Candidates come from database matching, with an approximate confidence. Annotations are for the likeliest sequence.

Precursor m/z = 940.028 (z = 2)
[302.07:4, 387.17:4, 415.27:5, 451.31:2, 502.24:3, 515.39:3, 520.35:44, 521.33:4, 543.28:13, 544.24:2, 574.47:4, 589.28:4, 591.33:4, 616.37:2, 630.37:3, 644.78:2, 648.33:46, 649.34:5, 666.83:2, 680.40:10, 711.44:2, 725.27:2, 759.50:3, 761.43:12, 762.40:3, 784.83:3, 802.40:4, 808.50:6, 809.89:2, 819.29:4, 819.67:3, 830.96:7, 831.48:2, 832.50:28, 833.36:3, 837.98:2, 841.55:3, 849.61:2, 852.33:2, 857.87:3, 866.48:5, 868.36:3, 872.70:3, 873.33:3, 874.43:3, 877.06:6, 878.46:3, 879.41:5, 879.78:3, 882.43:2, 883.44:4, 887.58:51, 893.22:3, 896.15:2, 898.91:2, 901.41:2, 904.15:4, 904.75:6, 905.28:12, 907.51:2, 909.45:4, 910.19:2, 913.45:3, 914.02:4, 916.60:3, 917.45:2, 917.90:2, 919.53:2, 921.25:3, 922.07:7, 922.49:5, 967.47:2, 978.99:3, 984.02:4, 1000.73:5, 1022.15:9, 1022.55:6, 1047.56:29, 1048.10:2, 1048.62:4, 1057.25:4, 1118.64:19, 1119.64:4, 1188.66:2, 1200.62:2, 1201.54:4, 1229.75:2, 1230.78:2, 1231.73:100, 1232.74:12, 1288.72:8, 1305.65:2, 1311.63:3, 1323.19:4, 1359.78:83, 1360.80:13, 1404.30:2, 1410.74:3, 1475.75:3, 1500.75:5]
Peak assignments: 502.24 -> y5-H2O | 520.35 -> y5 | 521.33 -> y5 isotope | 574.47 -> b3 | 591.33 -> y6 | 630.37 -> y7-H2O | 648.33 -> y7 | 649.34 -> y7 isotope | 761.43 -> y8 | 762.40 -> y8 isotope | 832.50 -> y9 | 916.60 -> b7-H2O | 917.45 -> b7-H2O isotope | 1047.56 -> b8 | 1118.64 -> b9 | 1119.64 -> b9 isotope | 1231.73 -> b10 | 1232.74 -> b10 isotope | 1288.72 -> b11 | 1305.65 -> y14 | 1359.78 -> b12 | 1360.80 -> b12 isotope | 1475.75 -> y16
Possible peptides:
- [+304.2071]-VAVGDSTIAIGAPFGLS - 0.99
Modified residues: a TMTpro tag on the N-terminus
Elemental formula: C79[13C]7H140N18[15N]2O26
Protein match: Putative protease (KY5_3968c, A0A291QBV5)

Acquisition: The origin of the sample is Streptomyces formicae. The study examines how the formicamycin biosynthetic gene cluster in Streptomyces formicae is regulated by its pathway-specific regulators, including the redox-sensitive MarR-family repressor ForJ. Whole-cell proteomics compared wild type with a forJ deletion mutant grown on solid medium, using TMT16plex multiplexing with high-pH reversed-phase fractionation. Experimental condition: material: whole-cell biomass; medium: SFM agar; time: 5 days growth. The protease here was trypsin. Which instrument and fragmentation? Orbitrap Eclipse and CID. The fragment scans are low resolution (about ±0.5 m/z).